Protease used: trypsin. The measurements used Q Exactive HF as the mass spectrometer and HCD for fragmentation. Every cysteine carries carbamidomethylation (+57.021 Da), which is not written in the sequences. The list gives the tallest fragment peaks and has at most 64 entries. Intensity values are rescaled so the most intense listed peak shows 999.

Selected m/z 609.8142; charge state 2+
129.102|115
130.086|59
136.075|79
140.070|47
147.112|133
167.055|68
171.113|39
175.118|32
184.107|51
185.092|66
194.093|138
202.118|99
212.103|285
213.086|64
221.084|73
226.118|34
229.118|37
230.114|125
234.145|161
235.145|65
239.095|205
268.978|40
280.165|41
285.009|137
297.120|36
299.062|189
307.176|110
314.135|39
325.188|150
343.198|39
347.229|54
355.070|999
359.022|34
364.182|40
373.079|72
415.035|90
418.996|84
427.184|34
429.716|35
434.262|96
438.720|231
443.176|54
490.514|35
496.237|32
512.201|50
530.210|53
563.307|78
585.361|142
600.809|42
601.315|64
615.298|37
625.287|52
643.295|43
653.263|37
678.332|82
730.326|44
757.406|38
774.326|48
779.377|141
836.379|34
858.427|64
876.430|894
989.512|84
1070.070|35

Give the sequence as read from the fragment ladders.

The precursor ion at m/z 609.8142 carries charge 2+, so its neutral mass is 1217.614 Da.

The y-ion series, read from the C-terminus, with a start of 19.018 (water plus a proton):
y1 147.112: +128.094 = K
y2 234.145: +87.033 = S
y3 347.229: +113.084 = L/I
y4 434.262: +87.033 = S
y5 563.307: +129.045 = E
y6 678.332: +115.025 = D
y7 779.377: +101.045 = T
y8 876.430: +97.053 = P
y9 989.512: +113.082 = L/I
Whole peptide (MH+) minus the last y ion: 229.11 = tentatively Q + T, order unknown

With a proton (1.007) as the starting point, the b ladder from the N-terminus reads:
b2 230.114: +229.107 = tentatively Q + T, order unknown
b3 343.198: +113.084 = L/I

Together the steps give <gap 229.107>LPTDESLSK, with each open stretch written as its mass. L = Leu or Ile.

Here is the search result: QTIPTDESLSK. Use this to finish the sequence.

QT weighs 229.106, for the gap of 229.107.
Peptide mass: 1217.614 Da (calculated).

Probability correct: 0.99
Annotated peaks:
- 129.102: y1-H2O
- 130.086: y1-NH3
- 147.112: y1
- 202.118: a2
- 212.103: b2-H2O
- 213.086: b2-NH3
- 230.114: b2
- 234.145: y2
- 314.135: internal PTD
- 325.188: b3-H2O
- 343.198: b3
- 347.229: y3
- 429.716: y8-H2O++
- 434.262: y4
- 438.720: y8++
- 443.176: internal PTDE
- 530.210: internal PTDES
- 563.307: y5
- 600.809: parent-H2O++
- 643.295: internal PTDESL
- 678.332: y6
- 779.377: y7
- 858.427: y8-H2O
- 876.430: y8
- 989.512: y9